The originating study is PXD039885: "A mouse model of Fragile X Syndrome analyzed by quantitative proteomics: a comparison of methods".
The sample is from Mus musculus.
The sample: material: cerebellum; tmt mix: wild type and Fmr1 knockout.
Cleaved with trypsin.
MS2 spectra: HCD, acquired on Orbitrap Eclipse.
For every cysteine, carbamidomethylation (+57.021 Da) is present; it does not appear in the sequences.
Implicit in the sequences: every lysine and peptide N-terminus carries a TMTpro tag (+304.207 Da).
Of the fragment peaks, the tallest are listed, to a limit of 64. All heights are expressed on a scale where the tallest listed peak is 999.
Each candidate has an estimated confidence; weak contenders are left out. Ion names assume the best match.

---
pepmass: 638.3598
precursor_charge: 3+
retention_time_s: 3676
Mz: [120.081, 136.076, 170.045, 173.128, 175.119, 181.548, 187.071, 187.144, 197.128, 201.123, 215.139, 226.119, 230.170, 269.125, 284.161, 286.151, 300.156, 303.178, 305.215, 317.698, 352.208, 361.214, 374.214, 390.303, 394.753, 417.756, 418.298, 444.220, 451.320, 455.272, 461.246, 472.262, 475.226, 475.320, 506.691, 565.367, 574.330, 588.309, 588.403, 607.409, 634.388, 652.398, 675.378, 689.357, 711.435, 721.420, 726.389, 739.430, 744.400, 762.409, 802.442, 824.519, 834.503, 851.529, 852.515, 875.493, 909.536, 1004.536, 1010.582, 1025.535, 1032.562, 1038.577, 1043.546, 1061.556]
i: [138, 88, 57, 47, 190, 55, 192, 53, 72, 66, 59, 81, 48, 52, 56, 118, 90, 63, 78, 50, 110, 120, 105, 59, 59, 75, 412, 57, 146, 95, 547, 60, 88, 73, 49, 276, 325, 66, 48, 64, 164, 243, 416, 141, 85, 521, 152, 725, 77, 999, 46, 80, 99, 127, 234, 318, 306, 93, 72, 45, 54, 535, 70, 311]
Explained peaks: 762.41 -> y7 | 739.43 -> b4 | 461.25 -> y4 | 1038.58 -> b7 | 721.42 -> b4-H2O | 675.38 -> y6 | 418.30 -> b1 | 574.33 -> y5 | 875.49 -> y8 | 1061.56 -> y10 | 909.54 -> b6 | 565.37 -> b2 | 652.40 -> b3 | 852.52 -> b5 | 187.07 -> int(GE) | 175.12 -> y1 | 634.39 -> b3-H2O | 120.08 -> immonium F | 286.15 -> y2-NH3 | 374.21 -> y3 | 834.50 -> b5-H2O | 1004.54 -> y9 | 300.16 -> int(LGE) | 711.44 -> a4 | 824.52 -> a5 | 305.22 -> tag ion | 744.40 -> y7-H2O | 1010.58 -> a7 | 197.13 -> int(TI-H2O) | 1043.55 -> y10-H2O | 201.12 -> int(SL) | 303.18 -> y2 | 390.30 -> a1 | 215.14 -> int(TI) | 444.22 -> y4-NH3 | 187.14 -> int(TI-CO) | 173.13 -> int(SL-CO)
Match: LFSSLGELSTISAQR
Match confidence: confident
Mods: only the fixed ones; Theoretical neutral mass: 1912.0590 Da; Error: -0.8 ppm; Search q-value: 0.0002; Organism: Mus musculus; Measured neutral mass: 1912.058 Da; Order not shown by the fragments: none